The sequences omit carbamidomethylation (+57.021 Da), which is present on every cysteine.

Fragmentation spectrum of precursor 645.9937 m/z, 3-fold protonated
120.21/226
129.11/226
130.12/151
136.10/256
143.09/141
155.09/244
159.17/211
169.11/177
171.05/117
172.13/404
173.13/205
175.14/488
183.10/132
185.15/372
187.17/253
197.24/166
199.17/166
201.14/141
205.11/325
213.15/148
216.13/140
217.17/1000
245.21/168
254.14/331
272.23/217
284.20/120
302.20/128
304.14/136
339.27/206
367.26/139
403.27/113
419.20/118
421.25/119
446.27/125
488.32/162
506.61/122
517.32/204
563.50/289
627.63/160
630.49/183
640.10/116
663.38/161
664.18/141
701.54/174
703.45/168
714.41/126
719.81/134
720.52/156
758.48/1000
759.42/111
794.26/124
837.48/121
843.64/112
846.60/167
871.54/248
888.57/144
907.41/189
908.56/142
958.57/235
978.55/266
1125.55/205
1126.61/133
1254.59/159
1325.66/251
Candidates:
#1 MIGPVIAEFASQEMKER - firm
Theoretical neutral mass: 1934.9594 Da
Share of listed intensity explained: 36%
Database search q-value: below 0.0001
Source protein: Acyl-CoA dehydrogenase (MSMEI_6339, I7FN87)
Taxon: Mycolicibacterium smegmatis
Neutral mass: 1934.959 Da
Order not shown by the fragments: M1-I2, P4-V5, S11-K15
Matched peaks:
120.21  immonium F
175.14  y1
217.17  a2
245.21  b2
284.20  b3-H2O
302.20  b3
304.14  y2
419.20  y10³⁺
563.50  y9²⁺
640.10  p-H2O³⁺
663.38  y11²⁺
719.81  y12²⁺
837.48  y15-H2O²⁺
846.60  y15²⁺
907.41  y7
958.57  b9
978.55  y8
1125.55  y9
1126.61  y9 13C
1254.59  y10
1325.66  y11

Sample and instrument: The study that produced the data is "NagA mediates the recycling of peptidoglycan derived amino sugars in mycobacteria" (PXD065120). The sample material stems from Mycolicibacterium smegmatis. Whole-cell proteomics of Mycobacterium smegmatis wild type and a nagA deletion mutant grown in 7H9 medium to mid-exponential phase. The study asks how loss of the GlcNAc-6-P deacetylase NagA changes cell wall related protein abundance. Cleavage enzyme: trypsin. Data acquired on Orbitrap Fusion. Fragment masses are of low resolution, good to about 0.5 m/z.